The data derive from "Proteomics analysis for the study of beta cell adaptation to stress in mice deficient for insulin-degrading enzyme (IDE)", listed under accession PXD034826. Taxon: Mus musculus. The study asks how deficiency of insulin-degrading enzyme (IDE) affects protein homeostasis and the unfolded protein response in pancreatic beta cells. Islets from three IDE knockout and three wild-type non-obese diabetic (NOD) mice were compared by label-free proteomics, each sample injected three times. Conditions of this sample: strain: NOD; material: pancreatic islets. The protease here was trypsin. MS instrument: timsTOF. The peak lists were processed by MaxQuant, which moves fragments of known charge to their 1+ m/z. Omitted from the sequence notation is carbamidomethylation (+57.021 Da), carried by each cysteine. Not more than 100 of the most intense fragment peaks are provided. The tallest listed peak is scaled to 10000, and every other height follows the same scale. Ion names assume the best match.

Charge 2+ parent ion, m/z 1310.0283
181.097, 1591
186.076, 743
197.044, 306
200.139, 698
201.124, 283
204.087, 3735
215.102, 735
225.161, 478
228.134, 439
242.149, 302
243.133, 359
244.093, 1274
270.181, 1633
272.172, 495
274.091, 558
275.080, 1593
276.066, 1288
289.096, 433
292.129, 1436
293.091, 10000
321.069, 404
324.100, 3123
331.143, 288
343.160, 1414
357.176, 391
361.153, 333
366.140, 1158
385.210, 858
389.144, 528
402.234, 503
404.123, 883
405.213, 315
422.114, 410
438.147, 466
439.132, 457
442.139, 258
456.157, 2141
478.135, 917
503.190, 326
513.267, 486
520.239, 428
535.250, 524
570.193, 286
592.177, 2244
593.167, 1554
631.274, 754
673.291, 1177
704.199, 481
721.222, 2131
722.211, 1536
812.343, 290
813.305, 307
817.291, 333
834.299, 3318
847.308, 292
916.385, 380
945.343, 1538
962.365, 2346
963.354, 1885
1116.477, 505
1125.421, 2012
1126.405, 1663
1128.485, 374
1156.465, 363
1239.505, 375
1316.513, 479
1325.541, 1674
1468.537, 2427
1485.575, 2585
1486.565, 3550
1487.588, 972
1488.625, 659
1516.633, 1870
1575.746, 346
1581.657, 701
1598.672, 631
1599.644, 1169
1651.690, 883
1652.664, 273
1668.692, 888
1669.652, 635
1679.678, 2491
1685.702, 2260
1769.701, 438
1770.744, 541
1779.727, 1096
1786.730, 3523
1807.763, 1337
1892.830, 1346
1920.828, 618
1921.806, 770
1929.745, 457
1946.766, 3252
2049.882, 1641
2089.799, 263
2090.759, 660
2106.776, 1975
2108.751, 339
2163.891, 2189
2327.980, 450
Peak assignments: 293.09 -> y2, 456.16 -> y3, 570.19 -> y4, 721.22 -> y5, 834.30 -> y6, 962.37 -> y7, 1125.42 -> y8, 1325.54 -> y10, 1485.58 -> y11, 1598.67 -> y12, 1685.70 -> y13, 1786.73 -> y14, 1946.77 -> y15, 2106.78 -> y16, 270.18 -> b3, 385.21 -> b4, 513.27 -> b5, 673.29 -> b6, 2049.88 -> b17, 2163.89 -> b18, 275.08 -> y2-H2O, 276.07 -> y2-NH3, 439.13 -> y3-NH3, 704.20 -> y5-NH3, 817.29 -> y6-NH3, 945.34 -> y7-NH3, 1468.54 -> y11-NH3, 1581.66 -> y12-NH3, 1668.69 -> y13-NH3, 1769.70 -> y14-NH3, 1929.75 -> y15-NH3, 2089.80 -> y16-NH3, 1116.48 -> b10-H2O, 201.12 -> internal SI, 215.10 -> internal VD, 242.15 -> internal QL, 244.09 -> internal DQ, 289.10 -> internal QC, 292.13 -> internal YQ, 321.07 -> internal CC, 324.10 -> internal YC, 343.16 -> internal VDQ, 361.15 -> internal SIC, 404.12 -> internal DQC, 405.21 -> internal LYQ, 422.11 -> internal CCT, 503.19 -> internal VDQC
Top hit: GIVDQCCTSICSLYQLENYCN with a sodium ion in place of a proton (+21.982 Da); the site is not settled (90%)